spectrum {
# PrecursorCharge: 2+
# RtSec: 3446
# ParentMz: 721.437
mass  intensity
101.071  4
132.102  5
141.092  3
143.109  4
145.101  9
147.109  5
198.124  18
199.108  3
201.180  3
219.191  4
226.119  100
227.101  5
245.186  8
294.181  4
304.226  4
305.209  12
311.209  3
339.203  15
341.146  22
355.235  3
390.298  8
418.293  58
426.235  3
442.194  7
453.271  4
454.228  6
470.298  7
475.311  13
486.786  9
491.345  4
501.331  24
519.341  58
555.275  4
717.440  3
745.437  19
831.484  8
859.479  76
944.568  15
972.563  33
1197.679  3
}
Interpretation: [+304.2054]-ITPENLPQIL
How sure: 90%
Formula: C59[13C]7H112N15[15N]O19
Share of listed intensity explained: 89%
Cleavages seen: 7 of 9
Protein match: Matrin-3 (MATR3, A0A8C2PFC6)
Protein positions: 181-190
Species: Capra hircus
Neutral mass: 1440.859 Da
Peptide ends: one end was not made by the enzyme
Explained peaks: 132.102 (y1); 245.186 (y2); 470.298 (y4); 418.293 (b1); 519.341 (b2); 745.437 (b4); 859.479 (b5); 972.563 (b6); 1197.679 (b8); 355.235 (y3-18); 453.271 (y4-17); 501.331 (b2-18); 390.298 (a1); 491.345 (a2); 717.440 (a4); 831.484 (a5); 944.568 (a6); 198.124 (PQ-28 internal); 199.108 (TP internal); 226.119 (PQ internal); 227.101 (PE internal); 339.203 (LPQ internal); 341.146 (PEN internal); 442.194 (TPEN internal); 454.228 (PENL internal); 101.071 (imm. Q); 305.209 (cleaved tag)

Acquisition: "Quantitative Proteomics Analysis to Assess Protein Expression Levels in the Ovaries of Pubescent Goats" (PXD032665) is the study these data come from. Origin (species): Capra hircus. The sample: strain: Anhui white goat; material: ovary; itraq mix: prepubertal and pubertal ovaries. Digestion: trypsin. The mass spectrometer used for acquisition was Q Exactive HF.